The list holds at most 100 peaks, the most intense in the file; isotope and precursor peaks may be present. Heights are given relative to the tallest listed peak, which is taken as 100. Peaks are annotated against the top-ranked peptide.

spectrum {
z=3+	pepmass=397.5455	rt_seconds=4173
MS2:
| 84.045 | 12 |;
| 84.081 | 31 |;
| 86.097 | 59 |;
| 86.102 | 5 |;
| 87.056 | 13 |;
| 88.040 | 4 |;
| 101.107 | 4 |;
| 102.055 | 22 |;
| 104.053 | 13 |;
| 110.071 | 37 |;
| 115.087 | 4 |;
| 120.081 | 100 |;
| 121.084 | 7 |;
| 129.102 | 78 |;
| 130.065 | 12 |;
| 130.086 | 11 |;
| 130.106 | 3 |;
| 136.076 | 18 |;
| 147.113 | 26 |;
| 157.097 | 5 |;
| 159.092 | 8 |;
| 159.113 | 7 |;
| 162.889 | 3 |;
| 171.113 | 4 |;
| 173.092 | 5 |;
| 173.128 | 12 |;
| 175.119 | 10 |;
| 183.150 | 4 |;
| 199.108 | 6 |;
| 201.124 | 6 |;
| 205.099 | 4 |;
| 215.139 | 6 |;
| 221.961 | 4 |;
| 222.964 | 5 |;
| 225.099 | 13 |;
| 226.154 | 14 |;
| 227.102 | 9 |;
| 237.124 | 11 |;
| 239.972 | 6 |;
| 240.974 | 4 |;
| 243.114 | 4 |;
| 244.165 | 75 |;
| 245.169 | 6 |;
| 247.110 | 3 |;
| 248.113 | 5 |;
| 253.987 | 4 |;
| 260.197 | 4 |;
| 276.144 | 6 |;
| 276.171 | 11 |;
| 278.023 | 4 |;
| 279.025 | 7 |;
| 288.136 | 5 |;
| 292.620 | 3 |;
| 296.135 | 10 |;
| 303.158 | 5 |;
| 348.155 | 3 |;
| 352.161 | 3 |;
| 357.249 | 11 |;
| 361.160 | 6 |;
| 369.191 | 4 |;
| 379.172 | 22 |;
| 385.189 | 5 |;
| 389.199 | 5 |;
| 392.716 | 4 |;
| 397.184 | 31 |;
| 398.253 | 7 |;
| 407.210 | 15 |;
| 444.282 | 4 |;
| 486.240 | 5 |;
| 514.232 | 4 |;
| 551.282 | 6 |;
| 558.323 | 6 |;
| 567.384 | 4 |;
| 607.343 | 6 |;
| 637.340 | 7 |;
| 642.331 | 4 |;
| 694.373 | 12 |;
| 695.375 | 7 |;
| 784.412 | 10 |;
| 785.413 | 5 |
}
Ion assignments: 84.045 Imm-E-18; 84.081 Imm-K-17; 86.097 Imm-L/I; 87.056 Imm-N; 101.107 Imm-K; 102.055 Imm-E; 104.053 Imm-M; 120.081 Imm-F; 121.084 Imm-F isotope; 129.102 y_1-18; 130.086 y_1-17; 130.106 y_1-18 isotope; 147.113 y_1; 226.154 y_2-18; 244.165 y_2; 245.169 y_2 isotope; 276.171 b_2; 357.249 y_3; 389.199 b_3-18; 392.716 y_7^2; 407.210 b_3; 444.282 y_4; 486.240 internal-KMPE; 558.323 y_5; 784.412 y_7; 785.413 y_7 isotope
Sequence: FKMPENSIPK
Conf.: 99%
Modified residues: none | Calculated mass: 1189.6165 Da | Intensity explained: 58% | Stretches of unproven order: F1-K2, P4-E5

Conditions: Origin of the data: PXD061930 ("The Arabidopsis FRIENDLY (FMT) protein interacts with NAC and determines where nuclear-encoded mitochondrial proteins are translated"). Organism of origin: Arabidopsis thaliana. Experimental condition: material: seedlings; time: 8 days growth, 6 h biotin labelling; medium: liquid medium; extract: streptavidin-purified biotinylated proteins, on-bead trypsin digest. The enzyme used for digestion was trypsin. The measurements were made on Q Exactive Plus.